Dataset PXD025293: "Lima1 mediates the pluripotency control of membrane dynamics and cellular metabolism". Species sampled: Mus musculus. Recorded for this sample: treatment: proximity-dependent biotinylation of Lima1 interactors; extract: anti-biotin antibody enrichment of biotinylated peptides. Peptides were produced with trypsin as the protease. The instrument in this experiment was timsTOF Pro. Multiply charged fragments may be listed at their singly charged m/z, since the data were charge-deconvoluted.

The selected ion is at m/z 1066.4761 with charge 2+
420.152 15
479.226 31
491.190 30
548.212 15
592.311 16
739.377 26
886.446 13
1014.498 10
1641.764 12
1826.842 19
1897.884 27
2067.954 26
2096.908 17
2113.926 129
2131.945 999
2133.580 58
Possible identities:
- SM(ox)ANAGPNTNGSQFFIC(cam)TAK, probability 90%
Modifications: oxidation on M2 and carbamidomethylation on C17; Elemental formula: C89H138N26O31S2; Theoretical neutral mass: 2130.9463 Da; Precursor error: -4.0 ppm; Explained intensity: 84%
Fragment matches:
420.152 15 b4+
479.226 31 y4+
491.190 30 b5+
548.212 15 b6+
592.311 16 y5+
739.377 26 y6+
886.446 13 y7+
1014.498 10 y8+
1641.764 12 y15+
1826.842 19 y17+
1897.884 27 y18+
2067.954 26 ?
2096.908 17 ?
2113.926 129 ?
2131.945 999 prec+
2133.580 58 ?